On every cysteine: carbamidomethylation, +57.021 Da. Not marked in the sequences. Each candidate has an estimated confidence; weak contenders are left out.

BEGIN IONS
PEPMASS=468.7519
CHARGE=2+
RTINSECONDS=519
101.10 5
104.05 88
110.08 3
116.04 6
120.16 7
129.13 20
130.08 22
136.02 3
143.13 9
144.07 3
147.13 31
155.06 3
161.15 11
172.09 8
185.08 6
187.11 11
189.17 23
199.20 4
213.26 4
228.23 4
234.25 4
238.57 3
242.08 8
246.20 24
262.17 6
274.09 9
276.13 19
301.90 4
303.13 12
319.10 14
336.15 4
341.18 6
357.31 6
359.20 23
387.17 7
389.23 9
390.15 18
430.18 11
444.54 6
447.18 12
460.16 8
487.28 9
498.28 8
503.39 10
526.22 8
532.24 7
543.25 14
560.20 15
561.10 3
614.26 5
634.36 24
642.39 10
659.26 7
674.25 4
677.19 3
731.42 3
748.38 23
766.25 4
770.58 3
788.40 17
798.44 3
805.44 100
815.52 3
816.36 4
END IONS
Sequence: MGNFQLVK 99%
Chemical formula: C42H69N11O11S; Monoisotopic mass: 935.4899 Da; Mass error: -0.7 ppm; Explained intensity: 49%; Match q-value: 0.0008; Order not shown by the fragments: none
What each peak is:
120.16,F immonium
129.13,y1-H2O
130.08,y1-NH3
147.13,y1
161.15,a2
189.17,b2
228.23,y2-H2O
246.20,y2
303.13,b3
341.18,y3-H2O
359.20,y3
487.28,y4
560.20,b5-H2O
561.10,b5-H2O iso1
634.36,y5
674.25,b6-NH3
731.42,y6-NH3
748.38,y6
788.40,y7-NH3
805.44,y7

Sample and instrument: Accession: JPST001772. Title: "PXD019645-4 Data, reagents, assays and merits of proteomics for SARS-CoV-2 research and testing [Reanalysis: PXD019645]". Cell lysates digested, fractionated, analysed by LC-MS/MS on an Orbitrap Fusion Lumos. enzyme=trypsin. For these measurements the instrument was Orbitrap Fusion Lumos. Expect fragment mass errors of up to 0.5 m/z.